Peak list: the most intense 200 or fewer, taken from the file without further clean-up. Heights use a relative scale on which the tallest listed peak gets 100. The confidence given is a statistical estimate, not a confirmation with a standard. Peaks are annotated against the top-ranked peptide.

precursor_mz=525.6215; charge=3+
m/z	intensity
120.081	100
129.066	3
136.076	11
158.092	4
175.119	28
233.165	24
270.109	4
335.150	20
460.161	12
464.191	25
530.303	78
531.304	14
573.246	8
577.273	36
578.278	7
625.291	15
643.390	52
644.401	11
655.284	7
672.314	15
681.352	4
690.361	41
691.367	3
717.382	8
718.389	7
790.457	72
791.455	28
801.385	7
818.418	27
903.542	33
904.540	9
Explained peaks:
175.119  y1 +R
530.303  y4 +NQI
643.390  y5 +I
790.457  y6 +F
903.542  y7 +I
460.161  b4
573.246  b5 +L
672.314  b6 +V
655.284  b6-17
158.092  a2
120.081  immonium F
531.304  y4 M+1
791.455  y6 M+1
904.540  y7 M+1
Candidate sequences:
1) NANC[Carbamidomethyl]LVIFINQIR, 0.99
Modifications: carbamidomethylation on C4; Formula: C69H115N21O19S; Calculated mass: 1573.8399 Da; Mass error: +1.8 ppm; Intensity explained: 64%; Backbone bonds with an ion: 7 of 12; Protein: Protein RecA (recA, Q88ME4); Protein positions: 183-195; Organism: Pseudomonas putida; Order not shown by the fragments: N1-C4, N10-I12

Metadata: The sample was obtained from Pseudomonas putida KT2440. Conditions of this sample: strain: PaW85 (KT2440 isogenic); material: whole cells; genotype: rluA deletion; medium: M9 glucose + casamino acids; time: mid-log phase. Proteolysis: trypsin. Analysis was carried out on LTQ Orbitrap XL.